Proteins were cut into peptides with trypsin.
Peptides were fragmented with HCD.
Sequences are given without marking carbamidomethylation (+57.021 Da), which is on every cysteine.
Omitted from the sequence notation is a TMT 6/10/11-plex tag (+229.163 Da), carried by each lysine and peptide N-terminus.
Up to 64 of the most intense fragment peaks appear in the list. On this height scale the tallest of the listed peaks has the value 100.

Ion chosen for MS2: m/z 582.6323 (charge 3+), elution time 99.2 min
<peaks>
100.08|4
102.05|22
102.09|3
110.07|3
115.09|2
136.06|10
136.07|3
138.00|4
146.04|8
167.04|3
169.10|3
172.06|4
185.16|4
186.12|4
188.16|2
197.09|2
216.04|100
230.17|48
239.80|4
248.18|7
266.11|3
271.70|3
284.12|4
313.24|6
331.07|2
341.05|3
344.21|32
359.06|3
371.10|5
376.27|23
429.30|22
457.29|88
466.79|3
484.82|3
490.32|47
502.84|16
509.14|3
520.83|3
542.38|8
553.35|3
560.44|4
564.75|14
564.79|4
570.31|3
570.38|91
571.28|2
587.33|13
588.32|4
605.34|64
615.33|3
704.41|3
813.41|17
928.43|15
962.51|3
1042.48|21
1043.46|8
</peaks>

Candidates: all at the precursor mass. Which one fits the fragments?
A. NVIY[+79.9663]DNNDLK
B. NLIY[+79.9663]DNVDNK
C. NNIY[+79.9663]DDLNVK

NLIY[+79.9663]DNVDNK (B).

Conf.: almost certain
Fragment annotation: 136.07 immonium Y; 216.04 immonium Y(ph); 230.17 tag ion; 331.07 Y[+79.9663]D-28 internal; 344.21 b1; 359.06 Y[+79.9663]D internal; 376.27 y1; 429.30 a2; 457.29 b2; 490.32 y2; 542.38 a3; 553.35 b3-17; 570.38 b3; 587.33 y3-18; 588.32 y3-17; 605.34 y3; 704.41 y4; 813.41 b4; 928.43 b5; 1042.48 b6